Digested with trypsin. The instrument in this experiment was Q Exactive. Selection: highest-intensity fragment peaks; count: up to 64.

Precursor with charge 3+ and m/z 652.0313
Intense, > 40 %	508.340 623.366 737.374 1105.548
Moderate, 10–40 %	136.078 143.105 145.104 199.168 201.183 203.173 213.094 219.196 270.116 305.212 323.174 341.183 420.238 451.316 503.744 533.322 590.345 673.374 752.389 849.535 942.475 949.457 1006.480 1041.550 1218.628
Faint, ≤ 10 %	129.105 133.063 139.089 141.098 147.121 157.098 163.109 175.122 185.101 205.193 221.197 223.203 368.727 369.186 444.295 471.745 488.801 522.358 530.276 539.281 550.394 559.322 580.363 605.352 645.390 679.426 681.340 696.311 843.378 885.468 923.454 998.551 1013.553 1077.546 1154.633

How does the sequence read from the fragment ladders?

At charge 3+, a precursor m/z of 652.0313 gives a neutral mass of 1953.072 Da.

y series, C-terminal end first, starting from the mass of water plus a proton (19.018):
y1 451.316: +432.298 = K(+304.21)
y2 508.340: +57.024 = G
y3 623.366: +115.026 = tentatively D
y5 849.535: +226.169 = tentatively L/I + L/I
Difference between MH+ and the last y ion: 1104.54 = an unresolved gap

We read the b series from the N-terminus, starting from a proton (1.007):
b1 420.238: +419.231 = D with the terminal +304.21
b2 533.322: +113.084 = L/I
b3 590.345: +57.023 = G
b4 737.374: +147.029 = M(+15.99)
b6 949.457: +212.083 = maybe D + P; order not shown
b7 1006.480: +57.023 = G
b8 1105.548: +99.068 = V
b9 1218.628: +113.080 = L/I

Joining the ladders at b 1218.628 and y 623.366: 113.09 = L/I

Sequence with mass gaps: (+304.21)-DLGM(+15.99)(212.083 Da)GVLL(115.026 Da)GK(+304.21). Any L could be I.

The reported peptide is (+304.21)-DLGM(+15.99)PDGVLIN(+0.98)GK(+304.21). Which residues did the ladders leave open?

PD weighs 212.080, for the gap of 212.083.
N(+0.98) weighs 115.027, for the gap of 115.026.
Calculated mass 1953.070 Da; observed 1953.072 Da.

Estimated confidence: 99%
Peaks accounted for: [(157.098, "internal GV"), (305.212, "intact tag"), (368.727, "y4 2+"), (420.238, "b1"), (451.316, "y1"), (508.340, "y2"), (533.322, "b2"), (590.345, "b3"), (605.352, "y3-H2O"), (623.366, "y3"), (737.374, "b4"), (849.535, "y5"), (942.475, "b7-CH4SO"), (949.457, "b6"), (1006.480, "b7"), (1041.550, "b8-CH4SO"), (1077.546, "a8"), (1105.548, "b8"), (1154.633, "b9-CH4SO"), (1218.628, "b9")]